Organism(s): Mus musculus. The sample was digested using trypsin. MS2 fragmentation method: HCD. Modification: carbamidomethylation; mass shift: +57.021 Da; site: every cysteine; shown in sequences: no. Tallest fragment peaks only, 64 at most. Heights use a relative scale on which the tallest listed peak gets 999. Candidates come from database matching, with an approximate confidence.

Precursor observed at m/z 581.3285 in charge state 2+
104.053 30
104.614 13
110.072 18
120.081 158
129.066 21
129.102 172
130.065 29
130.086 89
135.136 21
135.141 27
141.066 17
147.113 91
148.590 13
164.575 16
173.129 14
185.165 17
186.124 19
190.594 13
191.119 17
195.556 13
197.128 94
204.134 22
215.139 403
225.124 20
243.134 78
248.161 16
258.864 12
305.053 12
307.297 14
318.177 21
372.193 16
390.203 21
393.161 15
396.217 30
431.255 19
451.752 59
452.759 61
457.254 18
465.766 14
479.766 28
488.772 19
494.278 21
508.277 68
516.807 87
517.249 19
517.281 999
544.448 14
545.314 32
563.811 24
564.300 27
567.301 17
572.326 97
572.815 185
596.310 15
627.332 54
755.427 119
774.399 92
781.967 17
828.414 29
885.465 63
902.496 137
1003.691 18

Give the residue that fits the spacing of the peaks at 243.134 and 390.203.
They sit 147.069 apart, and that matches phenylalanine (F) (residue mass 147.068).

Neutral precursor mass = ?
1160.642 Da, calculated as (m/z − 1.00728) × 2.

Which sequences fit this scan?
{"EIFARARNGK": "99%"}

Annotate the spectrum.
147.11: y(1)
204.13: y(2)
318.18: y(3)
545.31: y(5)
516.81: y(9)^2+
243.13: b(2)
390.20: b(3)
479.77: b(8)^2+
508.28: b(9)^2+
129.10: y(1)-18
130.09: y(1)-17
186.12: y(2)-18
457.25: y(4)-17
755.43: y(7)-17
902.50: y(8)-17
451.75: y(8)-17^2+
225.12: b(2)-18
372.19: b(3)-18
215.14: a(2)
572.33: parent-18^2+
572.82: parent-17^2+
120.08: imm F